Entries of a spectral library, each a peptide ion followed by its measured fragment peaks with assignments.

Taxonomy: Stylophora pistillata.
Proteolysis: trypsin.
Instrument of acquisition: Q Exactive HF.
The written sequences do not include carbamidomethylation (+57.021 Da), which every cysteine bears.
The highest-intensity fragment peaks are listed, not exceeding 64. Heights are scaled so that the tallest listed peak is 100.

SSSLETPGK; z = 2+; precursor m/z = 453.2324
102.055 7 immonium E
114.180 4
129.066 17
129.102 8 y1-18
129.336 5
147.077 47 a2
147.113 6 y1
155.118 6
157.061 8 b2-18
173.128 21
175.071 25 b2
175.119 9
204.134 8 y2
216.077 7
243.133 5 int(LE)
244.092 9 b3-18
265.018 8
283.922 6
301.187 100 y3
339.053 15
402.235 29 y4
443.715 5
476.247 8
513.264 16 y5-18
531.275 26 y5
605.289 16
644.360 6 y6
718.374 7
731.391 34 y7
Reliability: very high

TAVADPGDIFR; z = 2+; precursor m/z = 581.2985
101.071 4
102.055 4
120.081 14 immonium F
123.080 2
129.102 9
136.075 11
143.118 9 int(AV-28)
145.097 21 a2
147.112 4
157.133 3
158.092 4 y1-17
159.113 2
169.133 3
171.112 9 int(AV)
173.092 43 b2
173.128 3
175.119 22 y1
183.149 4
185.128 3
185.164 5
187.144 4
199.180 7
201.123 5 int(DI-28)
211.144 3
213.159 2
215.139 4
227.102 3
227.138 6
227.175 6
229.118 2 int(DI)
249.159 6
272.159 15 b3
274.663 3
277.154 2
286.138 9 int(VAD)
288.201 2
301.886 3
322.186 3 y2
352.688 7 y6^2
368.692 3
379.207 2
410.202 4 y7^2
411.196 2
435.271 9 y3
458.307 4
492.292 4
548.318 13
555.362 3
607.318 2 y5
657.369 3
672.379 3
704.370 100 y6
718.421 3
731.416 3
757.385 4
764.417 6
814.939 4
819.396 12 y7
821.383 4
852.416 3
861.448 3
890.434 19 y8
989.501 8 y9
1095.578 2
Reliability: very high

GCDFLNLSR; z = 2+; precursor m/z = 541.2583
101.071 12
102.055 3
112.087 4 immonium R-17
116.070 2
120.080 20 immonium F
123.080 3
127.050 8
129.102 8
133.043 4 immonium C(cam)
136.075 3
143.117 3
147.113 3
156.011 3
157.133 3
158.092 6 y1-17
171.076 2
171.112 2
173.128 3 int(LS-28)
175.118 27 y1
184.006 4
185.055 5
185.164 3
190.064 15 a2
199.180 3
200.138 3 int(LN-28)
201.032 24
201.123 3 int(LS)
218.059 31 b2
228.134 5 int(LN)
233.164 4
235.107 6 int(DF-28)
242.076 29
245.124 5 y2-17
255.144 5
262.150 20 y2
263.101 4 int(DF)
272.170 7
276.064 6 int(CD)
294.111 18
298.048 4
301.887 3
322.105 24
323.668 4
333.085 27 b3
358.210 3 y3-17
375.166 3
375.234 14 y3
376.186 3 int(DFL)
386.213 6
423.132 3 int(CDF)
452.159 4
472.251 5 y4-17
489.276 48 y4
490.230 3 int(DFLN)
548.215 2
585.334 2 y5-17
602.360 51 y5
646.328 64
708.367 3
749.428 53 y6
821.448 3
846.446 4 y7-18
847.436 3 y7-17
864.454 100 y7
Reliability: very high

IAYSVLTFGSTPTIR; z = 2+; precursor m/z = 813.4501
101.071 5
120.080 30 immonium F
129.102 11
136.075 38 immonium Y
147.112 10
157.133 11 a2
159.112 5 int(SV-28)
171.112 5 int(TP-28)
173.128 6
175.118 33 y1
185.128 26 b2
185.164 8 int(VL-28)
187.107 7 int(SV)
187.144 5 int(LT-28)
197.128 5 int(LT-18)
199.107 6 int(TP)
201.123 6
207.112 5 int(AY-28)
213.159 6 int(VL)
215.138 8 int(LT)
228.133 6
235.107 7 int(AY)
239.174 5
240.158 7
244.165 5
249.123 5 int(TF)
251.102 8 int(YS)
261.159 5
282.180 12 int(SVL-18)
300.190 5 int(SVL)
301.910 8
304.128 13 int(AYS-18)
322.139 9 int(AYS)
326.169 5
332.160 17 int(YSV-18)
348.191 9 b3
350.170 6 int(YSV)
353.216 27
403.195 19
417.212 25 b4-18
421.206 11 int(AYSV)
435.222 10 b4
469.276 6 y4-17
471.259 5
486.301 25 y4
488.285 7
489.271 5
506.296 11 a5
516.278 14 b5-18
534.291 12 b5
587.350 11 y5
617.325 5
674.381 16 y6
709.016 9
731.401 79 y7
792.750 10
793.088 5
878.469 63 y8
979.517 98 y9
1074.586 6 y10-18
1092.600 100 y10
1191.667 14 y11
1278.698 21 y12
1441.762 11 y13
Reliability: very high

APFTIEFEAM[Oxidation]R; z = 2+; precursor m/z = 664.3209
103.327 7
103.332 6
116.648 8
120.081 77 immonium F
123.081 5
129.102 30
132.720 8
133.086 16
136.076 14
141.102 64 a2
152.358 6
169.097 81 b2
173.129 11
175.119 26 y1
176.701 7
187.144 10 int(TI-28)
215.138 9 int(TI)
217.134 44 int(PF-28)
221.128 7 int(FT-28)
227.175 6
231.113 8 int(FT-18)
245.128 33 int(PF)
249.123 12 int(FT)
298.621 7
301.833 12
316.166 26 b3
328.166 25 int(PFT-18)
329.193 6 y3-64
346.176 30 int(PFT)
361.185 6
389.218 10 a4
393.191 11 y3
399.203 31 b4-18
417.213 34 b4
441.249 10
458.235 9 y4-64
459.260 9 int(PFTI)
484.293 6
502.301 17
512.288 11 b5-18
522.232 20 y4
570.205 5
587.798 10
596.802 9 y10-64^2
605.304 40 y5-64
619.797 20 y10-18^2
628.803 26 y10^2
632.321 11 precursor-64^2
657.901 11
659.334 7 b6
669.302 62 y5
716.335 6
734.346 88 y6-64
780.335 7 y6-18
798.344 86 y6
847.431 56 y7-64
911.428 62 y7
948.478 100 y8-64
1012.477 88 y8
1077.538 9
1095.547 72 y9-64
1141.529 5 y9-18
1159.545 61 y9
1365.435 7
Reliability: very high

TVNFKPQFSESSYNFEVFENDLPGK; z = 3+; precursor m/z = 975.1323
103.331 5
116.650 4
120.081 20 immonium F
129.102 17 y1-18
130.086 4 y1-17
132.721 3
136.076 13 immonium Y
147.113 9 y1
152.358 3
173.128 29 a2
186.124 4 y2-18
201.123 16 b2
204.087 4
204.134 10 y2
226.118 4 int(PQ)
234.124 10 int(NF-28)
248.069 3
262.119 8 int(NF)
276.169 4 int(FK)
277.118 9 int(FE)
278.113 3 int(YN)
283.176 5 y3-18
298.628 3
301.187 100 y3
315.167 8 b3
373.187 7 int(PQF)
390.211 3 int(NFK)
391.161 4 int(NFE)
414.270 8 y4
434.241 4 a4
462.235 6 b4
506.189 6 int(FEND)
591.277 4
619.274 4
624.807 3
643.341 11 y6
658.816 4
676.291 3 int(PQFSES)
762.394 4
772.384 10 y7
849.426 3
881.366 4
888.916 7 b15^2
919.451 34 y8
944.922 3 b16-17^2
962.509 4 b8
978.467 4
1018.520 21 y9
1040.426 4
1061.029 6
1147.561 19 y10
1150.238 3
1178.578 4 b10
1187.497 4
1294.631 11 y11
1315.596 4
1334.642 3 b12-18
1352.641 5 b12
1397.683 5
1408.673 6 y12
1497.686 4
1956.378 3
2349.833 3
2613.250 3
Reliability: very high